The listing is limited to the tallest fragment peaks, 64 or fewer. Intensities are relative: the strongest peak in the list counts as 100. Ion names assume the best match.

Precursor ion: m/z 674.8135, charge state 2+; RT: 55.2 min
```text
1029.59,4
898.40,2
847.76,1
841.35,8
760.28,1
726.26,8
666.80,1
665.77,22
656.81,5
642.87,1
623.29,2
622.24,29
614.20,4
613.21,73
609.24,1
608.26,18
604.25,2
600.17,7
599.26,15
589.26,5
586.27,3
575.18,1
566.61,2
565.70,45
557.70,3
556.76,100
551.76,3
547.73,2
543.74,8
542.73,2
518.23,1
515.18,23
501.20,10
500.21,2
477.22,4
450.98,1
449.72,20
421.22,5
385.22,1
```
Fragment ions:
518.23 → b3 +(tmt)-AC(cam)G
589.26 → b4 +A
726.26 → b5 +H
841.35 → b6 +D
421.22 → b6++
898.40 → b7 +G
449.72 → b7++
1029.59 → b8 +M
515.18 → b8++
565.70 → b9++ +T
622.24 → b10++ +I
500.21 → b3-H2O
501.20 → b3-NH3
556.76 → b9-H2O++
613.21 → b10-H2O++
665.77 → parent-H2O++
Top candidate: (tmt)-AC(cam)GAHDGMTIS
Confidence in the match: very strong
Modifications: a TMT 6/10/11-plex tag on the N-terminus and carbamidomethylation on C2
Molecular formula: C51[13C]4H90N15[15N]O19S2
Calculated monoisotopic mass: 1347.6114 Da
Mass error: +0.8 ppm
Intensity explained: 80%
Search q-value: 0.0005
Precursor neutral mass: 1347.612 Da
Specificity: one end was not made by the enzyme

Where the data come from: The sample was prepared from Paratrimastix pyriformis. Experimental condition: material: cells; tmt channels: differential centrifugation subcellular fractions (LOPIT). Digestion was done with trypsin. Run on Orbitrap Fusion, fragmented with CID. Fragment masses are of low resolution, good to about 0.5 m/z.